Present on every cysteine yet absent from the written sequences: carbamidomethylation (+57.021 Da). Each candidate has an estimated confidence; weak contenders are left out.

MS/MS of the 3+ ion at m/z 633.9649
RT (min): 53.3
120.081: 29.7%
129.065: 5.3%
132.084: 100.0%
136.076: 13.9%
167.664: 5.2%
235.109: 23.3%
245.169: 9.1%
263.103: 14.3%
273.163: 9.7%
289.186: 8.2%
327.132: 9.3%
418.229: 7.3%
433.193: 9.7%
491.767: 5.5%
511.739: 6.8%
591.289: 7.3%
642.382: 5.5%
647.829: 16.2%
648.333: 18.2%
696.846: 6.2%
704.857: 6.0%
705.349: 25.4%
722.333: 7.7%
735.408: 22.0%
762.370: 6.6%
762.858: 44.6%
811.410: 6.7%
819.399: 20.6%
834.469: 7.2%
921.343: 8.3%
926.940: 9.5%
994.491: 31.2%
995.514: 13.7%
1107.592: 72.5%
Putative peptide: DFIDN(+0.98)LDRPPGSSYFR, 0.90
Modified residues: deamidation on N5
Calculated mass: 1898.8799 Da
Matched intensity: 36%
Protein match: Rab-like protein 6 (RABL6, Q3YEC7)
Protein positions: 193-208
Precursor neutral mass: 1898.873 Da
Stretches of unproven order: D1-F2, D7-R16
Fragment ions: 591.289: y10++, 647.829: y11++ +L, 705.349: y12++ +N(+0.98), 762.858: y13++ +D, 819.399: y14++ +I, 263.103: b2+ +DF, 235.109: a2+, 120.081: immonium F, 136.076: immonium Y, 648.333: y11++ isotope

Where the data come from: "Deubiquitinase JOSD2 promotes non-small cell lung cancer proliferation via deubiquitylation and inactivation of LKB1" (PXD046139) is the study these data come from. Sample source (organism): Homo sapiens. Conditions of this sample: material: cell lysate affinity pull-down. The protease here was trypsin. Instrument = Q Exactive Plus; fragmentation = HCD.